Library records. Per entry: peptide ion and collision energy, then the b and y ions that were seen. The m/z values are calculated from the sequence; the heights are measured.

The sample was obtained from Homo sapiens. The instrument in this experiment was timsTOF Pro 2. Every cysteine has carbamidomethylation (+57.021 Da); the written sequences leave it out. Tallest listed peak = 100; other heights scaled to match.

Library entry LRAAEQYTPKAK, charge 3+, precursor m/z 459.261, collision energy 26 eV
BEGIN PEAKS
222.152; 37 [y4(2+)]
270.192; 14 [b2]
271.158; 28 [b5(2+)]
272.676; 34 [y5(2+)]
335.188; 20 [b6(2+)]
341.230; 17 [b3]
346.245; 16 [y3]
354.208; 21 [y6(2+)]
412.267; 16 [b4]
416.719; 17 [b7(2+)]
443.298; 100 [y4]
467.243; 25 [b8(2+)]
541.309; 42 [b5]
544.345; 43 [y5]
669.368; 40 [b6]
707.409; 16 [y6]
832.431; 14 [b7]
933.479; 24 [b8]
END PEAKS

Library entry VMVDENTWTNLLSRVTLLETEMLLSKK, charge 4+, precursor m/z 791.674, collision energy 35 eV
BEGIN PEAKS
330.185; 38 [b3]
475.324; 79 [y4]
719.448; 19 [y6]
752.936; 66 [y13(2+)]
830.987; 5 [y14(2+)]
879.946; 51 [b15(2+)]
931.045; 34 [y16(2+)]
949.539; 25 [y8]
987.012; 38 [b17(2+)]
1043.554; 61 [b18(2+)]
1076.472; 5 [b9]
1078.581; 51 [y9]
1095.132; 100 [y19(2+)]
1188.172; 33 [y20(2+)]
1191.665; 29 [y10]
1295.717; 39 [y22(2+)]
1360.239; 36 [y23(2+)]
1405.797; 16 [y12]
END PEAKS

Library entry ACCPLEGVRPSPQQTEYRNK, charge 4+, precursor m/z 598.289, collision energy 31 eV
BEGIN PEAKS
232.075; 36 [b2]
405.709; 79 [y6(2+)]
469.738; 100 [y7(2+)]
580.320; 67 [y4]
582.294; 66 [y9(2+)]
674.336; 71 [y11(2+)]
709.363; 66 [y5]
726.840; 41 [b13(2+)]
752.387; 65 [y12(2+)]
790.869; 58 [b14(2+)]
810.410; 97 [y6]
830.432; 44 [y14(2+)]
887.375; 14 [b8]
894.953; 52 [y15(2+)]
938.469; 22 [y7]
951.495; 49 [y16(2+)]
1000.021; 33 [y17(2+)]
1043.476; 14 [b9]
1066.528; 58 [y8]
1347.665; 32 [y11]
END PEAKS

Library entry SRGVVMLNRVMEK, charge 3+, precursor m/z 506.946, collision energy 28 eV
BEGIN PEAKS
138.581; 2 [y2(2+)]
301.162; 19 [b3]
400.230; 25 [b4]
445.250; 29 [y7(2+)]
499.299; 32 [b5]
506.264; 25 [y4]
507.287; 100 [b9(2+)]
510.770; 21 [y8(2+)]
556.821; 27 [b10(2+)]
622.342; 14 [b11(2+)]
630.339; 15 [b6]
638.349; 22 [y11(2+)]
662.365; 8 [y5]
686.863; 41 [b12(2+)]
776.408; 9 [y6]
889.492; 9 [y7]
END PEAKS

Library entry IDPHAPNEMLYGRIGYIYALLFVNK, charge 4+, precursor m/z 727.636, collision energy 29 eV
BEGIN PEAKS
261.156; 48 [y2]
310.692; 52 [y5(2+)]
360.224; 48 [y3]
367.234; 86 [y6(2+)]
437.706; 60 [b8(2+)]
484.284; 53 [y8(2+)]
503.227; 46 [b9(2+)]
507.293; 45 [y4]
534.267; 34 [b5]
620.377; 57 [y5]
733.461; 36 [y6]
804.498; 38 [y7]
813.972; 42 [y14(2+)]
832.914; 44 [b15(2+)]
874.405; 44 [b8]
895.504; 65 [y15(2+)]
914.446; 43 [b16(2+)]
952.046; 57 [y16(2+)]
967.561; 64 [y8]
970.988; 89 [b17(2+)]
1005.446; 66 [b9]
1017.566; 100 [y17(2+)]
1052.520; 48 [b18(2+)]
1088.038; 77 [b19(2+)]
1144.580; 42 [b20(2+)]
1201.122; 44 [b21(2+)]
END PEAKS

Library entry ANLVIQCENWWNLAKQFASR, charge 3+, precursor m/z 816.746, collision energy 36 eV
BEGIN PEAKS
299.171; 29 [b3]
398.240; 21 [b4]
807.447; 13 [y7]
969.457; 51 [y15(2+)]
1025.999; 100 [y16(2+)]
1075.534; 62 [y17(2+)]
1132.076; 37 [y18(2+)]
1137.560; 44 [b19(2+)]
1228.578; 25 [b10]
END PEAKS

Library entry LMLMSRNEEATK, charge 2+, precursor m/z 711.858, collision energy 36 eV
BEGIN PEAKS
245.132; 31 [b2]
248.160; 67 [y2]
319.198; 100 [y3]
358.216; 46 [b3]
448.240; 62 [y4]
732.390; 36 [b6]
847.427; 22 [y7]
934.459; 26 [y8]
975.475; 23 [b8]
1104.518; 39 [b9]
1175.555; 96 [b10]
1178.583; 37 [y10]
1276.602; 15 [b11]
1309.624; 29 [y11]
END PEAKS

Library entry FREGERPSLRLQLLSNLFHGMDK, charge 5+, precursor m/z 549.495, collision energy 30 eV
BEGIN PEAKS
262.140; 24 [y2]
294.134; 53 [y5(2+)]
304.177; 42 [b2]
367.668; 33 [y6(2+)]
388.196; 43 [b6(2+)]
393.180; 37 [y3]
433.219; 33 [b3]
450.202; 57 [y4]
480.238; 56 [b8(2+)]
481.232; 38 [y8(2+)]
524.748; 60 [y9(2+)]
581.290; 37 [y10(2+)]
587.261; 100 [y5]
619.283; 29 [b5]
637.832; 42 [y11(2+)]
671.373; 73 [b11(2+)]
734.329; 22 [y6]
836.454; 7 [y14(2+)]
847.413; 37 [y7]
872.437; 22 [b7]
949.024; 46 [b16(2+)]
END PEAKS

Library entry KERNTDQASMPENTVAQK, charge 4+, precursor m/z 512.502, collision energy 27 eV
BEGIN PEAKS
258.145; 26 [b2]
346.208; 19 [y3]
372.685; 13 [b6(2+)]
443.735; 42 [y8(2+)]
445.277; 46 [y4]
472.233; 78 [b8(2+)]
515.749; 100 [b9(2+)]
546.325; 13 [y5]
581.269; 3 [b10(2+)]
629.796; 33 [b11(2+)]
660.367; 27 [y6]
694.317; 41 [b12(2+)]
744.363; 26 [b6]
751.339; 54 [b13(2+)]
789.410; 28 [y7]
851.397; 13 [b15(2+)]
886.463; 31 [y8]
1030.491; 36 [b9]
END PEAKS

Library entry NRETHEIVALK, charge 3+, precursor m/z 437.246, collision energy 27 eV
BEGIN PEAKS
260.197; 65 [y2]
319.654; 25 [b5(2+)]
331.234; 51 [y3]
384.175; 76 [b6(2+)]
440.717; 100 [b7(2+)]
490.251; 61 [b8(2+)]
501.242; 65 [b4]
520.293; 42 [y9(2+)]
525.770; 67 [b9(2+)]
543.386; 44 [y5]
582.312; 78 [b10(2+)]
638.300; 62 [b5]
672.429; 32 [y6]
767.343; 54 [b6]
880.427; 14 [b7]
979.496; 41 [b8]
1050.533; 5 [b9]
END PEAKS

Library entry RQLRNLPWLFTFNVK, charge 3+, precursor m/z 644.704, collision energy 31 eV
BEGIN PEAKS
507.293; 71 [y4]
589.351; 60 [b9(2+)]
608.340; 82 [y5]
632.858; 34 [y10(2+)]
662.885; 81 [b10(2+)]
713.409; 54 [b11(2+)]
755.409; 46 [y6]
786.944; 73 [b12(2+)]
824.472; 62 [y13(2+)]
843.965; 79 [b13(2+)]
868.493; 29 [y7]
893.499; 100 [b14(2+)]
1151.625; 56 [y9]
END PEAKS

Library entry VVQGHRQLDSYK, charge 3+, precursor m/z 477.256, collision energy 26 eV
BEGIN PEAKS
339.196; 30 [b6(2+)]
384.224; 33 [b4]
397.208; 24 [y3]
403.225; 49 [b7(2+)]
455.243; 12 [y7(2+)]
517.281; 38 [b9(2+)]
523.773; 24 [y8(2+)]
552.283; 35 [y9(2+)]
560.797; 48 [b10(2+)]
616.313; 100 [y10(2+)]
625.319; 15 [y5]
642.328; 7 [b11(2+)]
665.847; 64 [y11(2+)]
1103.559; 29 [y9]
1120.586; 12 [b10]
END PEAKS

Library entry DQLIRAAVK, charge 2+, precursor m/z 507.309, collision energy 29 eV
BEGIN PEAKS
244.093; 47 [b2]
246.181; 41 [y2]
317.218; 35 [y3]
357.177; 39 [b3]
470.261; 38 [b4]
544.357; 72 [y5]
626.362; 25 [b5]
657.441; 40 [y6]
697.399; 19 [b6]
768.436; 88 [b7]
770.525; 100 [y7]
867.505; 49 [b8]
898.583; 32 [y8]
END PEAKS